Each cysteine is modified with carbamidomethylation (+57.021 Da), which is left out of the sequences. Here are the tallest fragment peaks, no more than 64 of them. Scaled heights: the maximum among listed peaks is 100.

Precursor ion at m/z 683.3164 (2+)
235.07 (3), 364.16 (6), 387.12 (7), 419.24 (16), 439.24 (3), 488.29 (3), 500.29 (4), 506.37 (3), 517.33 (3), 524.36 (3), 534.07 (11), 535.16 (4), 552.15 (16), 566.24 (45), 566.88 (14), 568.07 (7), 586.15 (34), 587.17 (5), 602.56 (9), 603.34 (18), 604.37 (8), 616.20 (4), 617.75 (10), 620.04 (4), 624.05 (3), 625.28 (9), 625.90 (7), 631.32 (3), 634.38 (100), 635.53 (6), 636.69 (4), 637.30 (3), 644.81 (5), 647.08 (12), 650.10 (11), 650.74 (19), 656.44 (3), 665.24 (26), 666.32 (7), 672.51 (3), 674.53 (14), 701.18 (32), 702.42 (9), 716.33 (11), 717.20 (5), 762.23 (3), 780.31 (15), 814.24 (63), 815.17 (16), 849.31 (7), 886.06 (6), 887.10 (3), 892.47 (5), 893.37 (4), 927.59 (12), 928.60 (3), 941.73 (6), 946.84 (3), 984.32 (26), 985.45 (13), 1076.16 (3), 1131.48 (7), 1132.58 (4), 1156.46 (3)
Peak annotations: 235.07 (b2) | 364.16 (b3-H2O) | 419.24 (y3) | 439.24 (b4) | 488.29 (y4-H3PO4) | 517.33 (y9-H3PO4^2+) | 552.15 (b5) | 566.24 (y9^2+) | 586.15 (y4) | 587.17 (y4 13C) | 603.34 (y5-H3PO4) | 604.37 (y5-H3PO4 13C) | 634.38 (p-H3PO4^2+) | 637.30 (a6) | 665.24 (b6) | 666.32 (b6 13C) | 674.53 (p-H2O^2+) | 701.18 (y5) | 716.33 (y6-H3PO4) | 717.20 (y6-H3PO4 13C) | 762.23 (b7-H2O) | 780.31 (b7) | 814.24 (y6) | 815.17 (y6 13C) | 849.31 (b8-H3PO4) | 984.32 (y8) | 985.45 (y8 13C) | 1131.48 (y9) | 1132.58 (y9 13C)
Top hit: FSFGLLDS[Phospho]PFR
Certainty: 0.99
Modified residues: phosphorylation on S8
Elemental formula: C62H89N14O19P
Mass error: +1.2 ppm
Share of listed intensity explained: 70%
Source protein: Structural maintenance of chromosomes flexible hinge domain-containing protein 1 (Smchd1, Q6P5D8)
Location: 826-836
Species: Mus musculus

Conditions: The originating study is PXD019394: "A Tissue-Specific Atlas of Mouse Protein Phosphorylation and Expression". Derived from Mus musculus. Sample details: run type: fraction series; material: testis; extract: phosphopeptides, SCX-IMAC enrichment; fraction: 4. Proteolytic enzyme: trypsin. Peptides were fragmented with CID and the spectra were recorded on LTQ Orbitrap. Fragment masses are of low resolution, good to about 0.5 m/z.